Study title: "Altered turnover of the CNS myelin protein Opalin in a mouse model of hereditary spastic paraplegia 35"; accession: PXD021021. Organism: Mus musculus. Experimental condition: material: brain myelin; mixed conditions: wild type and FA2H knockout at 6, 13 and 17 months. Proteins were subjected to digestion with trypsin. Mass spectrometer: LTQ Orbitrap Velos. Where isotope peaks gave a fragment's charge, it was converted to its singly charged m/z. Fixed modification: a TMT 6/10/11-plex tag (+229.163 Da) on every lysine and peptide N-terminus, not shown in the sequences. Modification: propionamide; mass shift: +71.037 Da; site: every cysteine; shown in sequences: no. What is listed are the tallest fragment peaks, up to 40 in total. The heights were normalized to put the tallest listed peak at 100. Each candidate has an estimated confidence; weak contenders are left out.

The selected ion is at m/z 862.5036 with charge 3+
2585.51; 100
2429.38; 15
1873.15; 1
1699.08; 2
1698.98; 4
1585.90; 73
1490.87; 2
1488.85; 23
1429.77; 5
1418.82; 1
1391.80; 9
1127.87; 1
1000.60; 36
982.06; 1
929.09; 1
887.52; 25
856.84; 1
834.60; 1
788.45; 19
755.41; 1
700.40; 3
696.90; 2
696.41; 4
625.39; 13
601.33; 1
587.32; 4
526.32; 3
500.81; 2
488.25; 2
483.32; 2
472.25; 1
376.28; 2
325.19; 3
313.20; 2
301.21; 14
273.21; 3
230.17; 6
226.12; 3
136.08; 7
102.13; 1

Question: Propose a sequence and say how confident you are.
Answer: APQVYVLPPPAEEMTKK
Reliability: 0.99
Not ruled out: none

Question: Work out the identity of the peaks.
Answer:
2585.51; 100 parent
2429.38; 15 none
1873.15; 1 none
1699.08; 2 none
1698.98; 4 y11
1585.90; 73 y10
1490.87; 2 none
1488.85; 23 y9
1429.77; 5 none
1418.82; 1 none
1391.80; 9 y8
1127.87; 1 none
1000.60; 36 b7
982.06; 1 none
929.09; 1 none
887.52; 25 b6
856.84; 1 none
834.60; 1 none
788.45; 19 b5
755.41; 1 none
700.40; 3 int(PQVYVL)
696.90; 2 none
696.41; 4 y8^2
625.39; 13 b4
601.33; 1 none
587.32; 4 int(PQVYV)
526.32; 3 b3
500.81; 2 none
488.25; 2 int(PQVY)
483.32; 2 y4^2
472.25; 1 none
376.28; 2 y1
325.19; 3 int(PQV)
313.20; 2 none
301.21; 14 b1
273.21; 3 a1
230.17; 6 cleaved tag
226.12; 3 int(PQ)
136.08; 7 imm. Y
102.13; 1 none

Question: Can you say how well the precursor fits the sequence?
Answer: The m/z should be 862.5042 in theory, so the error is -0.7 ppm.

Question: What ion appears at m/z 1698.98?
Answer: m/z 1698.98, ion y11, the last 11 residues (LPPPAEEMTKK), charge 1+.